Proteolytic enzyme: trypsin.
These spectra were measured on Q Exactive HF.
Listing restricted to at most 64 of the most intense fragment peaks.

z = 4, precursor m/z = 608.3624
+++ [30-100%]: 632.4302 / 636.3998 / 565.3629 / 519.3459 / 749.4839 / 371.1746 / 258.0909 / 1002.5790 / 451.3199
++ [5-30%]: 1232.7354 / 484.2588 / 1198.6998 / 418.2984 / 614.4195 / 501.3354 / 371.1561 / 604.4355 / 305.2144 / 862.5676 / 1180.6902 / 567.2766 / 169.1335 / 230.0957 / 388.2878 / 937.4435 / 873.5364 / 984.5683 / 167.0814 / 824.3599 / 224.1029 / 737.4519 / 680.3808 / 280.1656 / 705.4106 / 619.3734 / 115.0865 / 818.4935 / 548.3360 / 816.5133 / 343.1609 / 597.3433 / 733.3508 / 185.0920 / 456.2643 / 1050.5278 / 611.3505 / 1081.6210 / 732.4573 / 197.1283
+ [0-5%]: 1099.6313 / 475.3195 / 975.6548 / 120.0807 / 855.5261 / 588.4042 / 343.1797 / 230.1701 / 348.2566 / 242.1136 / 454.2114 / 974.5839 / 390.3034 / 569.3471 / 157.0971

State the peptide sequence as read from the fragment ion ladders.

The precursor at m/z 608.3624 with charge 4+ has a neutral mass of 2429.420 Da.

For the y series, read from the C-terminus and start from water plus a proton (19.018):
y1 451.3199: +432.3021 = K(+304.21)
y2 565.3629: +114.0430 = N
y3 636.3998: +71.0369 = A
y4 749.4839: +113.0841 = L/I
y5 862.5676: +113.0837 = L/I
y6 975.6548: +113.0872 = L/I
y8 1232.7354: +257.0806 = a gap that may be C(+57.02) + P (this step gives no order)
Intact peptide (MH+) less the final y ion: 1197.69 = a gap of unknown composition

Series: b; read from: N-terminus; start: a proton (1.007):
b1 418.2984: +417.2911 = L/I with the terminal +304.21
b2 519.3459: +101.0475 = T
b3 632.4302: +113.0843 = L/I
b5 816.5133: +184.0831 = a gap that may be P + S (this step gives no order)
b6 873.5364: +57.0231 = G
b7 1002.5790: +129.0426 = E
b8 1099.6313: +97.0523 = P
b9 1198.6998: +99.0685 = V

Reading, N- to C-terminus: [TMTpro]-LTL{184.0831}GEPV{257.0806}LLLANK[TMTpro] (unresolved stretches are given as masses). Leu and Ile weigh the same, so both are written L.

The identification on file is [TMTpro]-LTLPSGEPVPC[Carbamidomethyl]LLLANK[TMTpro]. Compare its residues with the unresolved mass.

184.0831 = PS (calculated 184.085)
257.0806 = PC[Carbamidomethyl] (calculated 257.083)
Its calculated mass is 2429.421 Da, and the precursor gives 2429.420.

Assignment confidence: 99%
Interpreted peaks: 157.0971: int PS-CO, 167.0814: int PS-H2O, 169.1335: int PV-CO, 185.0920: int PS, 197.1283: int PV, 224.1029: int PSG-H2O, 230.0957: int PC[Carbamidomethyl]-CO, 242.1136: int PSG, 258.0909: int PC[Carbamidomethyl], 305.2144: whole tag, 371.1561: int PSGE, 371.1746: int PC[Carbamidomethyl]L, 390.3034: a1, 418.2984: b1, 451.3199: y1, 454.2114: int PVPC[Carbamidomethyl], 484.2588: int PC[Carbamidomethyl]LL, 501.3354: b2-H2O, 519.3459: b2, 548.3360: y2-NH3, 565.3629: y2, 567.2766: int PSGEPV, 597.3433: int PC[Carbamidomethyl]LLL, 604.4355: a3, 614.4195: b3-H2O, 619.3734: y3-NH3, 632.4302: b3, 636.3998: y3, 680.3808: int PVPC[Carbamidomethyl]LL, 732.4573: y4-NH3, 749.4839: y4, 816.5133: b5, 855.5261: b6-H2O, 862.5676: y5, 873.5364: b6, 974.5839: a7, 975.6548: y6, 984.5683: b7-H2O, 1002.5790: b7, 1081.6210: b8-H2O, 1099.6313: b8, 1180.6902: b9-H2O, 1198.6998: b9, 1232.7354: y8